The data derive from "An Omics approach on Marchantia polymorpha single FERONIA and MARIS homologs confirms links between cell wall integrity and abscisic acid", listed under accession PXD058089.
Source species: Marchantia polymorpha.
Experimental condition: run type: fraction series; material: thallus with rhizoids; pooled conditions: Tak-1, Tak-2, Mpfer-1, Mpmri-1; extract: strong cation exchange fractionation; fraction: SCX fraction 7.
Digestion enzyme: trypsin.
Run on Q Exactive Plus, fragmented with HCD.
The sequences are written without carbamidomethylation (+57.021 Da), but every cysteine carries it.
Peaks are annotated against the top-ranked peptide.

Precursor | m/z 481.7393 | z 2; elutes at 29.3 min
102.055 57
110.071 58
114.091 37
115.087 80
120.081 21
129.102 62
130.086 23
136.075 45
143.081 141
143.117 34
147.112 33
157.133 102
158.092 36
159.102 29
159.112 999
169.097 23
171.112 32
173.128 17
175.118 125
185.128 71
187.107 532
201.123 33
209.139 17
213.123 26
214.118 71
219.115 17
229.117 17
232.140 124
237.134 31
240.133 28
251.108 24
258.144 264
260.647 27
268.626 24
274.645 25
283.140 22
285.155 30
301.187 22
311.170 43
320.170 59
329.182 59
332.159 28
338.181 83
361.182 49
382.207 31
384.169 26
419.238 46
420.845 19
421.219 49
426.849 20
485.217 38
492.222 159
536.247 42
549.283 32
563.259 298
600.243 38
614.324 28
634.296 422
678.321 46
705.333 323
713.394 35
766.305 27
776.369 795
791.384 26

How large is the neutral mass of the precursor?
961.464 Da = 2 × (m/z − 1.00728).

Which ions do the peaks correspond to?
175.118	y1
232.140	y2
361.182	y3
492.222	y4
563.259	y5
634.296	y6
705.333	y7
776.369	y8
187.107	b2
258.144	b3
329.182	b4
158.092	y1-NH3
169.097	b2-H2O
240.133	b3-H2O
311.170	b4-H2O
382.207	b5-H2O
159.112	a2
301.187	a4
115.087	internal-AA-CO
143.081	internal-AA
143.117	internal-VA-CO
171.112	internal-VA
214.118	internal-AAA
285.155	internal-AAAA
102.055	Imm-E

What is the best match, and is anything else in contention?
SVAAAAMEGR (0.99)

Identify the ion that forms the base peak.
m/z 159.112 is identified as a2, representing the first 2 residues (SV), charge 1+, minus CO.

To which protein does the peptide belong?
AtTam37 zinc finger domain-containing protein (Mp_3g10630, A0AAF6AZF2), residues 116 to 125 (shared; other genes: 1).

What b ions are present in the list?
b2, b3 and b4.